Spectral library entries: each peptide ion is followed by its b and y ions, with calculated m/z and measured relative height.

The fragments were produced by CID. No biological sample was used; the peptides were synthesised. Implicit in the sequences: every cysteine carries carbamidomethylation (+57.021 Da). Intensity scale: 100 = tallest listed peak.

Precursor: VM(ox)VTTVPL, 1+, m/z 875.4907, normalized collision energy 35
```text
(346.1795 | 3) (b3+)
(429.2708 | 5) (y4+)
(447.2272 | 2) (b4+)
(530.3184 | 9) (y5+)
(548.2748 | 6) (b5+)
(629.3868 | 59) (y6+)
(647.3433 | 100) (b6+)
(776.4222 | 2) (y7+)
```

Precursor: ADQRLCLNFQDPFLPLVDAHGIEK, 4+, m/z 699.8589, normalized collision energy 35
```text
(276.1554 | 4) (y2+)
(327.6821 | 2) (y6++)
(360.2012 | 3) (y10+++)
(372.6765 | 3) (b6++)
(385.1956 | 2) (y7++)
(397.8959 | 2) (y11+++)
(429.2185 | 8) (b7++)
(434.7298 | 1) (y8++)
(446.2609 | 3) (y4+)
(471.2310 | 5) (b4+)
(479.2697 | 20) (y13+++)
(486.2400 | 13) (b8++)
(491.2718 | 1) (y9++)
(517.6119 | 3) (y14+++)
(539.7982 | 16) (y10++)
(559.7742 | 18) (b9++)
(560.2982 | 24) (y15+++)
(583.3198 | 4) (y5+)
(584.3151 | 12) (b5+)
(596.3402 | 11) (y11++)
(609.3210 | 10) (y16+++)
(623.8035 | 21) (b10++)
(647.3353 | 9) (y17+++)
(654.3569 | 9) (y6+)
(669.8745 | 14) (y12++)
(681.3170 | 55) (b11++)
(685.0300 | 22) (y18+++)
(718.4008 | 100) (y13++)
(729.8433 | 2) (b12++)
(738.3735 | 6) (y19+++)
(744.3458 | 15) (b6+)
(769.3839 | 7) (y7+)
(775.9143 | 100) (y14++)
(784.3915 | 4) (b20+++)
(803.3776 | 5) (b13++)
(828.1019 | 6) (y21+++)
(839.9436 | 53) (y15++)
(841.0934 | 21) (b22+++)
(857.4298 | 16) (b7+)
(859.9196 | 7) (b14++)
(868.4523 | 5) (y8+)
(870.7881 | 8) (y22+++)
(884.1076 | 3) (b23+++)
(908.4460 | 2) (b15++)
(909.1304 | 4) (y23+++)
(913.4778 | 43) (y16++)
(964.9880 | 3) (b16++)
(970.4993 | 22) (y17++)
(971.4727 | 27) (b8+)
(981.5364 | 2) (y9+)
(1014.5222 | 1) (b17++)
(1027.0413 | 3) (y18++)
(1078.5891 | 21) (y10+)
(1118.5411 | 5) (b9+)
(1191.6732 | 2) (y11+)
(1246.5997 | 1) (b10+)
(1361.6267 | 2) (b11+)
(1363.1920 | 1) (y23++)
```

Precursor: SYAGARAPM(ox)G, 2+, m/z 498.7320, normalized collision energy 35
```text
(223.0747 | 29) (y2+)
(251.1026 | 37) (b2+)
(320.1275 | 28) (y3+)
(322.1397 | 3) (b3+)
(338.1658 | 2) (y7++)
(373.6843 | 44) (y8++)
(379.1612 | 7) (b4+)
(387.6983 | 2) (b8++)
(391.1646 | 14) (y4+)
(450.1983 | 8) (b5+)
(455.2160 | 1) (y9++)
(461.2160 | 53) (b9++)
(547.2657 | 28) (y5+)
(606.2994 | 13) (b6+)
(618.3028 | 20) (y6+)
(675.3243 | 62) (y7+)
(677.3365 | 33) (b7+)
(746.3614 | 100) (y8+)
(774.3893 | 2) (b8+)
```

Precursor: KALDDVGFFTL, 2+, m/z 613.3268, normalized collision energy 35
```text
(233.1496 | 17) (y2+)
(313.2234 | 2) (b3+)
(380.2180 | 17) (y3+)
(428.2504 | 4) (b4+)
(497.2556 | 6) (b9++)
(527.2864 | 2) (y4+)
(543.2773 | 5) (b5+)
(547.7795 | 100) (b10++)
(584.3079 | 15) (y5+)
(642.3457 | 29) (b6+)
(683.3763 | 6) (y6+)
(699.3672 | 5) (b7+)
(798.4033 | 4) (y7+)
(846.4356 | 49) (b8+)
(913.4302 | 3) (y8+)
(993.5040 | 49) (b9+)
(1026.5143 | 1) (y9+)
(1094.5516 | 15) (b10+)
```